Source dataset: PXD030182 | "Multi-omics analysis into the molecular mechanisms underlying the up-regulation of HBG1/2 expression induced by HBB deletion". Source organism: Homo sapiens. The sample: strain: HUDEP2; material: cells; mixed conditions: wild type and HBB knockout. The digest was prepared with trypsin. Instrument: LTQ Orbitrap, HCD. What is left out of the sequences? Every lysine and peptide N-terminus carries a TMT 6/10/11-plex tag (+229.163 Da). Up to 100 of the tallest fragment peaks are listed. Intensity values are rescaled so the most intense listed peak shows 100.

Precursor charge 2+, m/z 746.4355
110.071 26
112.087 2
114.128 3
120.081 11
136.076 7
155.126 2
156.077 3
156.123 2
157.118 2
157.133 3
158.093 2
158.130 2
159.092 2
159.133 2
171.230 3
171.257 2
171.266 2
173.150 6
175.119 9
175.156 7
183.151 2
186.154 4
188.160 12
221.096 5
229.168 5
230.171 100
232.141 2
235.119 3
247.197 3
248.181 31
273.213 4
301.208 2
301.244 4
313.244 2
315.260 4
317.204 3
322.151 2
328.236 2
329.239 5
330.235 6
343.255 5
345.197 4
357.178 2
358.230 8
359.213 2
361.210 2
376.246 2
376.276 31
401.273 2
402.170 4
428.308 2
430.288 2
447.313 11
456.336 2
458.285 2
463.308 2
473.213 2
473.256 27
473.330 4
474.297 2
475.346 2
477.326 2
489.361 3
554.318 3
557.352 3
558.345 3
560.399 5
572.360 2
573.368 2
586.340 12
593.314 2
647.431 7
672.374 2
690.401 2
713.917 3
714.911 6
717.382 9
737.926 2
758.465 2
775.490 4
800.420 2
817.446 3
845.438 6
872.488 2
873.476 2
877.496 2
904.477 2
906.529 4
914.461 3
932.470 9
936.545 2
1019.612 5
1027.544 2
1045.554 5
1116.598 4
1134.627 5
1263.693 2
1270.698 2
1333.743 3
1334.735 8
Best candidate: QDLMQSLAK - confident
Modified residues: only the fixed ones
Elemental formula: C59[13C]8H116N14[15N]2O19S
Monoisotopic mass: 1490.8532 Da
Error: +2.1 ppm
Bonds covered: 8 of 8
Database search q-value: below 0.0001
Protein match: Protein WWC2 (WWC2, Q6AWC2)
Taxon: Homo sapiens
Identified fragments: intact tag (230.17), a1 (330.24), b1 (358.23), y1 (376.28), y2-NH3 (430.29), y2 (447.31), b2 (473.26), a3 (558.35), y3 (560.40), b3 (586.34), y4 (647.43), b4 (717.38), p-NH3^2+ (737.93), y5-NH3 (758.47), y5 (775.49), a5 (817.45), b5 (845.44), a6 (904.48), y6 (906.53), b6-H2O (914.46), b6 (932.47), y7 (1019.61), b7-H2O (1027.54), b7 (1045.55), b8 (1116.60), y8 (1134.63)